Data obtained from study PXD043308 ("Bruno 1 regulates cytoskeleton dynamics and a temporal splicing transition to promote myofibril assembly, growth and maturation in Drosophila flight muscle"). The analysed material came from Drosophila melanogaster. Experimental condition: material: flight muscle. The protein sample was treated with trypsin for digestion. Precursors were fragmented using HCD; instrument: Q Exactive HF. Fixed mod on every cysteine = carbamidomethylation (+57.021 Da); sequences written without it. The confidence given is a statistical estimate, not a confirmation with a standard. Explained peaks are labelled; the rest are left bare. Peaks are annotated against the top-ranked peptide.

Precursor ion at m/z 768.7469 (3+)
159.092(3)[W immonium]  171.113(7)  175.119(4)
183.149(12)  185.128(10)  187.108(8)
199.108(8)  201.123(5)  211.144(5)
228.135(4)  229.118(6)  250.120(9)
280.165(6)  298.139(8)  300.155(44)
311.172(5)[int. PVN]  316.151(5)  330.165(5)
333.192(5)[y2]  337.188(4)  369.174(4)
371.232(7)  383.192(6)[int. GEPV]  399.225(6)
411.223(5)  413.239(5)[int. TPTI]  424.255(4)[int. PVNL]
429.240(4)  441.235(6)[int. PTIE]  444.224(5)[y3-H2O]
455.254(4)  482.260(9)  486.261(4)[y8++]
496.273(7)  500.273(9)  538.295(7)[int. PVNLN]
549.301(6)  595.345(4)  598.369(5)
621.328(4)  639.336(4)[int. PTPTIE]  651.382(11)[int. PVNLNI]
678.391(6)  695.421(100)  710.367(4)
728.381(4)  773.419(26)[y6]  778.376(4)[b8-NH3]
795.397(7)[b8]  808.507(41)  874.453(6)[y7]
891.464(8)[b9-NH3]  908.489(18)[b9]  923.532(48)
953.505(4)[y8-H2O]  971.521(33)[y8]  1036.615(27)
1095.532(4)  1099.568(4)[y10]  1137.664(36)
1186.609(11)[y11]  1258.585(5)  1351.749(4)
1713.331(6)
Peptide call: AGEPVNLNIPISGAPTPTIEWK [90%]
Modified residues: none | Chemical formula: C105H166N26O32 | Precursor error: +1.2 ppm | Cleavages seen: 8 of 21 | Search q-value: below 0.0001 | Taxon: Drosophila melanogaster | Residues the ladder does not order: A1-N8, P10-I11, G13-A14, P17-E20, W21-K22
Likely also present: ALDVTIDLPPLGGVR/2 at m/z 768.44, with y1 175.12, b2 185.13, b3 300.16, b4 399.23, b5 500.27, y6 598.37, y7 695.42, b7 728.38, y8 808.51, y9 923.53, y10 1036.62, y11 1137.66, y13 1351.75